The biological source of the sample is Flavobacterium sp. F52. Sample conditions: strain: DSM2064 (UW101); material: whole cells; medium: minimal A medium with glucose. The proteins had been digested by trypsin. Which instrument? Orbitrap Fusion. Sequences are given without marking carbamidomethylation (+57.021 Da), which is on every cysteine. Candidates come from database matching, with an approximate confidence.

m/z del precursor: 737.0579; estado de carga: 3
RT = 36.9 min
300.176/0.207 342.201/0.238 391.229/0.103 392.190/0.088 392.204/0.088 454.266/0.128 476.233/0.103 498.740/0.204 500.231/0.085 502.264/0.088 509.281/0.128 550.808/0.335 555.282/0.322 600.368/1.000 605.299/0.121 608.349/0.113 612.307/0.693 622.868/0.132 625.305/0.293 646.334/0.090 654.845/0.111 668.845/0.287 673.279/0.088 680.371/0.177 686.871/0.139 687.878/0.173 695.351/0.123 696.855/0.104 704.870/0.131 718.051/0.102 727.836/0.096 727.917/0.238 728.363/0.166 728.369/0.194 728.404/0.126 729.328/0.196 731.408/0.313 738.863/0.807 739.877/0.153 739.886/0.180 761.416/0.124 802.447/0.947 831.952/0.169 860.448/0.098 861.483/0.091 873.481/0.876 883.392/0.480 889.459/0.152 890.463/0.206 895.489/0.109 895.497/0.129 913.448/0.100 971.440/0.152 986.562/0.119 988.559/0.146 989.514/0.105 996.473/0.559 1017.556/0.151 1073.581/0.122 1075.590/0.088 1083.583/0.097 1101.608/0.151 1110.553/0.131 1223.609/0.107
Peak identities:
  600.368 y(5)+
  731.408 y(6)+ +M
  802.447 y(7)+ +A
  873.481 y(8)+ +A
  986.562 y(9)+ +L
  550.808 y(10)++ +N
  895.497 y(16)++
  718.051 y(19)+++ +YAQ
  605.299 b(6)+
  883.392 b(8)+ +DY
  996.473 b(9)+ +L
  498.740 b(9)++
  555.282 b(10)++ +I
  1223.609 b(11)+ +N
  612.307 b(11)++
  668.845 b(12)++ +L
  739.886 b(14)++ +AA
  1083.583 y(10)-NH3+
  695.351 b(13)-H2O++
  454.266 PIKD internal
Possible sequences:
- GYAQKGDYLINLAAMPIKDK: 99%
PTMs: none
Formula: C100H161N25O29S
Calculated monoisotopic mass: 2208.1613 Da
Share of listed intensity explained: 51%
Bond coverage: 11 of 19
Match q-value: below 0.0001
Order not shown by the fragments: Y2-Q4, K5-G6, D7-Y8, P16-K20